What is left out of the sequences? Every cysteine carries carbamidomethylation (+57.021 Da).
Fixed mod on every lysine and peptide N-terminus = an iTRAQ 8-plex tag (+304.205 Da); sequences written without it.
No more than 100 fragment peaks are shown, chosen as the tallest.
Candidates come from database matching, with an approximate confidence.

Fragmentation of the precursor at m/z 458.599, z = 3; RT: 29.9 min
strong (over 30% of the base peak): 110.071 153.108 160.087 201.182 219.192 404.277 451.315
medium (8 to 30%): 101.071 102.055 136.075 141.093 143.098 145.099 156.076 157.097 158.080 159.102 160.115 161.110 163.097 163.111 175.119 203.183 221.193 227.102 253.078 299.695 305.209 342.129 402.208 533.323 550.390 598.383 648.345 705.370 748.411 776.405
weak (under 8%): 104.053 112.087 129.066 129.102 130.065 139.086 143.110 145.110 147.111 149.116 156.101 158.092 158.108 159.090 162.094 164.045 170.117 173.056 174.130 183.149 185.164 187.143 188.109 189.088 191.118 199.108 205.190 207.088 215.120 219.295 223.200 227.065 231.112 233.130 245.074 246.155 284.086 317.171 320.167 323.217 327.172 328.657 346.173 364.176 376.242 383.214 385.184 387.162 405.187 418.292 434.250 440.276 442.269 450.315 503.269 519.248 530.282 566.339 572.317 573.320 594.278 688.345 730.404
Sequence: VEDGAFK (confidence 95%)
Explained intensity: 26%
Backbone bonds with an ion: 6 of 6
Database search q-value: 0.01
Protein's organism: Penaeus vannamei
Order not shown by the fragments: none
What each peak is: 102.055 = imm E, 299.695 = y2++, 305.209 = intact tag, 404.277 = b1+, 451.315 = y1+, 533.323 = b2+, 598.383 = y2+, 648.345 = b3+, 705.370 = b4+, 748.411 = a5+, 776.405 = b5+

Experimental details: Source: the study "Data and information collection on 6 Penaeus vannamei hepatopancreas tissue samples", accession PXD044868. The sample material stems from Penaeus vannamei. Sample conditions: material: hepatopancreas; treatment: white spot syndrome virus infection; time: 12 h post infection. The proteins had been digested by trypsin. MS instrument: Q Exactive HF.